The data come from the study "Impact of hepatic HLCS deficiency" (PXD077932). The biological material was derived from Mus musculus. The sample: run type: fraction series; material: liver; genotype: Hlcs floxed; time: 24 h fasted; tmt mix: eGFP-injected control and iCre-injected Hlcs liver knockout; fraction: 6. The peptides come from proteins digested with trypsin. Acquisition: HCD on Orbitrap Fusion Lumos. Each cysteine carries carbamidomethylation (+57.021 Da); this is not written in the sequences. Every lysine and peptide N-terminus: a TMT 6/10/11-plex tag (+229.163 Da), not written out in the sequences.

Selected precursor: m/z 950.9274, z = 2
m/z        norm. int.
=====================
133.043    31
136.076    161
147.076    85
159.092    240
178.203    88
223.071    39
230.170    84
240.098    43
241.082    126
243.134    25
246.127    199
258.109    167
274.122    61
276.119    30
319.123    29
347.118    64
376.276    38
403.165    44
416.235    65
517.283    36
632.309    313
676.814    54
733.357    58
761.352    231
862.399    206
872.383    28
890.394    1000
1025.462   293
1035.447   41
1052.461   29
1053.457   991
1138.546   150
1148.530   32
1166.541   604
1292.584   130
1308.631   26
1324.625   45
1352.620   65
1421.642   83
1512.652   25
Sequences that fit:
* GETDEEYLWCIEQ | 0.99
Precursor mass error: +0.2 ppm
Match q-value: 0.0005
Observed mass: 1899.840 Da
Residues whose order the peaks leave open: G1-E2
Ions assigned: Imm-C(cam) 133.043; Imm-Y 136.076; y1 147.076; Imm-W 159.092; tag ion 230.170; internal IE 243.134; internal CI-CO 246.127; y2-H2O 258.109; internal CI 274.122; y2 276.119; internal WC-CO 319.123; internal WC 347.118; internal CIE 403.165; b2 416.235; b3 517.283; b4 632.309; a5 733.357; b5 761.352; a6 862.399; b6-H2O 872.383; b6 890.394; a7 1025.462; b7-H2O 1035.447; b7 1053.457; a8 1138.546; b8-H2O 1148.530; b8 1166.541; a9 1324.625; b9 1352.620; b10 1512.652